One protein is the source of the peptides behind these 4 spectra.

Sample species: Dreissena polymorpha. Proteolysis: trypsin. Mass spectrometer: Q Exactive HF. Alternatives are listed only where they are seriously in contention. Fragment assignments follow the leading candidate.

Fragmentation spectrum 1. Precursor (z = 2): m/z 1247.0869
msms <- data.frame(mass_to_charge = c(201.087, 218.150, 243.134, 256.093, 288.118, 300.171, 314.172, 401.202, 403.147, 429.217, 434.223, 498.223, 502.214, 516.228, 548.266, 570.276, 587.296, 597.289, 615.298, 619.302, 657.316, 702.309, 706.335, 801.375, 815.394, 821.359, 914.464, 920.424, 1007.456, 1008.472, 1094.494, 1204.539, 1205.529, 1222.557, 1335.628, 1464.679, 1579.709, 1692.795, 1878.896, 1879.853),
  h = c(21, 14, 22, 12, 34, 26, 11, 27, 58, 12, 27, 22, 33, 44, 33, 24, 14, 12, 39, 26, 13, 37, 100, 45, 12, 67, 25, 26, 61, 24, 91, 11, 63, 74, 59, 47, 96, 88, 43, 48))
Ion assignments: 218.15: y2 +AK; 434.22: y4 +SE; 548.27: y5 +N; 619.30: y6 +A; 706.34: y7 +S; 821.36: y8 +D; 920.42: y9 +V; 1007.46: y10 +S; 1094.49: y11 +S; 1222.56: y12 +Q; 1335.63: y13 +I; 1464.68: y14 +E; 1579.71: y15 +D; 1692.80: y16 +L; 502.21: b5; 615.30: b6 +L; 801.38: b7 +W; 914.46: b8 +L; 1204.54: y12-H2O; 1205.53: y12-NH3; 597.29: b6-H2O; 201.09: internal AE; 243.13: internal EL; 288.12: internal SAE; 300.17: internal LW; 314.17: internal AEL; 401.20: internal SAEL; 403.15: internal DSAE
Match: VDSAELWLDEIQSSVDSANSEAK
Assignment confidence: 0.99
Also possible: n/a

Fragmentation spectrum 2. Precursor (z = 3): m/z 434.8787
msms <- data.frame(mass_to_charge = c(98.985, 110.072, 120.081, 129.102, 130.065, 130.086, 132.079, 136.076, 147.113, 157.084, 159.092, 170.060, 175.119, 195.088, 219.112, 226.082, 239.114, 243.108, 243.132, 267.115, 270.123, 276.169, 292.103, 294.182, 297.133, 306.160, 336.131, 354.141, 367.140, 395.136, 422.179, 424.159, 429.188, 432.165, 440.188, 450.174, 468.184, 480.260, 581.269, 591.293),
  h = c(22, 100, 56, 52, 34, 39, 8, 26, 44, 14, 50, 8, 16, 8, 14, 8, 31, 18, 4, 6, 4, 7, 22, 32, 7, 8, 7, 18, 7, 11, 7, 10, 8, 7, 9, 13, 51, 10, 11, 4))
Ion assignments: 147.11: y1 +K; 294.18: y2 +F; 480.26: y3 +W; 239.11: b2 +HT; 354.14: b3 +D; 468.18: b4 +N; 581.27: b5 +L; 129.10: y1-H2O; 130.09: y1-NH3; 276.17: y2-H2O; 591.29: y4-NH3; 336.13: b3-H2O; 450.17: b4-H2O; 226.08: b4-NH3 2+; 440.19: a4; 243.11: internal NQ; 429.19: internal NQW; 110.07: imm. H; 120.08: imm. F; 159.09: imm. W
Match: HTDNLNQWFK
Assignment confidence: 0.99
Also possible: n/a

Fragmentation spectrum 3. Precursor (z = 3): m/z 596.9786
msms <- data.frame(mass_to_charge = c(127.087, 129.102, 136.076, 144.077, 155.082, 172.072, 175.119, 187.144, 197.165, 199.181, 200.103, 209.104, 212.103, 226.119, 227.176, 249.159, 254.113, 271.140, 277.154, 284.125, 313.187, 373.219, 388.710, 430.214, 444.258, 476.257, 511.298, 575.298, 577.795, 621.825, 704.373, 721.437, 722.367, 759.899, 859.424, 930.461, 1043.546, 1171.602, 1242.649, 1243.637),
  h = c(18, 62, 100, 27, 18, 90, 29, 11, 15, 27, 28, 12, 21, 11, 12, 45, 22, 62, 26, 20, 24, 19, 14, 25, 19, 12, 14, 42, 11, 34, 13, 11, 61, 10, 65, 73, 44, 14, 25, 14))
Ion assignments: 175.12: y1 +R; 373.22: y3 +PT; 444.26: y4 +A; 575.30: y5 +M; 722.37: y6 +F; 859.42: y7 +H; 430.21: y7 2+; 930.46: y8 +A; 1043.55: y9 +L; 1171.60: y10 +Q; 1242.65: y11 +A; 621.83: y11 2+; 759.90: y13 2+ +YL; 172.07: b2 +NG; 271.14: b3 +V; 577.80: y10-NH3 2+; 254.11: b3-NH3; 144.08: a2; 200.10: internal AQ; 209.10: internal AH; 249.16: internal YL-CO; 277.15: internal YL; 313.19: internal LAQ; 136.08: imm. Y
Match: NGVYLAQLAHFMAPTR
Assignment confidence: 0.99
Also possible: n/a

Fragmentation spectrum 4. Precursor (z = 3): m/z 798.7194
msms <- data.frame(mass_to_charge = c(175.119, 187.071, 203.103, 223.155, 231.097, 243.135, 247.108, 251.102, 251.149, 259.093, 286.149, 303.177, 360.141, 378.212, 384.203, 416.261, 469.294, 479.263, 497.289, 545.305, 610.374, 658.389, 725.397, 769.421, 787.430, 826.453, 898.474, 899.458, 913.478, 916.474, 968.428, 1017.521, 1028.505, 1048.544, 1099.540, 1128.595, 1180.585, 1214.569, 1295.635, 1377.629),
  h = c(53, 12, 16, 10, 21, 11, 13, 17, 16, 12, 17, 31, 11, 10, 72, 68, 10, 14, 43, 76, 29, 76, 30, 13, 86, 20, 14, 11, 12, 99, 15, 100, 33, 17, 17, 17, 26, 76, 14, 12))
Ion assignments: 175.12: y1 +R; 303.18: y2 +Q; 416.26: y3 +L; 545.31: y4 +E; 658.39: y5 +L; 787.43: y6 +E; 916.47: y7 +E; 1017.52: y8 +T; 1180.59: y9 +Y; 384.20: b3 +FVH; 497.29: b4 +L; 610.37: b5 +L; 725.40: b6 +D; 826.45: b7 +T; 913.48: b8 +S; 1028.51: b9 +D; 1099.54: b10 +A; 1214.57: b11 +D; 1377.63: b12 +Y; 286.15: y2-NH3; 769.42: y6-H2O; 469.29: a4; 187.07: internal DA; 203.10: internal TE-CO; 223.16: internal HL-CO; 231.10: internal TE; 243.14: internal EL; 251.15: internal HL; 259.09: internal EE; 360.14: internal TEE; 479.26: internal HLLD
Match: FVHLLDTSDADYTEELELQR
Assignment confidence: 0.99
Also possible: n/a

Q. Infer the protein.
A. Ras GTPase-activating-like protein IQGAP1 (DPMN_106592, A0A9D4K591).